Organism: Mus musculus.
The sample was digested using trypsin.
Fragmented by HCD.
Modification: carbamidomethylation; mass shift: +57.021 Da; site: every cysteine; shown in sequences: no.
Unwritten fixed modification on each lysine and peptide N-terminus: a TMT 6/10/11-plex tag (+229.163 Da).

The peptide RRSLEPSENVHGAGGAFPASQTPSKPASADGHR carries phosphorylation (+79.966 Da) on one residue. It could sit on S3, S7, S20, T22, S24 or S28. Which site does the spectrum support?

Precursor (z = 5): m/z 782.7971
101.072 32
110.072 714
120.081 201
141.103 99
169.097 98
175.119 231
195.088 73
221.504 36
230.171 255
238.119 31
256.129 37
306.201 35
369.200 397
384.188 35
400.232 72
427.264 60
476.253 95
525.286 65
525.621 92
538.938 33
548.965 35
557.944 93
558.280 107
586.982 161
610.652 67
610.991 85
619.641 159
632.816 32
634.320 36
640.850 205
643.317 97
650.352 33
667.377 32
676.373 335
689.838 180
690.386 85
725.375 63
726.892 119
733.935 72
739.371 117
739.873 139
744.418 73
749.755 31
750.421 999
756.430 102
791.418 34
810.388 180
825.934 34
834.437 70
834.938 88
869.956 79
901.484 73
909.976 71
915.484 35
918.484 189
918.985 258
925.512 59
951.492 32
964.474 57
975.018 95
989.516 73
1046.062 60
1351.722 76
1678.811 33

Compatible with b5++ at 476.253 and b5 at 951.492: S3. Not compatible: S7. b15+++ at 619.641, b9++ at 689.838 and y16++ at 918.484 can be explained by S3 but not by S20. S3 accounts for b15+++ at 619.641, b9++ at 689.838 and y16++ at 918.484, which T22 cannot do. The answer is S3, corresponding to RRS[Phospho]LEPSENVHGAGGAFPASQTPSKPASADGHR.

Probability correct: 99%
Annotated peaks:
175.119 → y1
369.200 → y3
810.388 → y8
1351.722 → y11
676.373 → y11++
726.892 → y12++
834.437 → y14++
869.956 → y15++
918.484 → y16++
951.492 → b5
476.253 → b5++
632.816 → b8++
689.838 → b9++
739.371 → b10++
538.938 → b11+++
557.944 → b12+++
619.641 → b15+++
964.474 → b16++
643.317 → b16+++
909.976 → y16-NH3++
306.201 → b3-H3PO4++
427.264 → b5-H3PO4++
640.850 → b9-H3PO4++
690.386 → b10-H3PO4++
915.484 → b16-H3PO4++
141.103 → int(PA-CO)
169.097 → int(PA)
195.088 → int(HG)
238.119 → int(PAS-H2O)
256.129 → int(PAS)
384.188 → int(PASQ)
101.072 → immonium Q
110.072 → immonium H
120.081 → immonium F
230.171 → intact tag
558.280 → b12+++ isotope
739.873 → b10++ isotope
834.938 → y14++ isotope
918.985 → y16++ isotope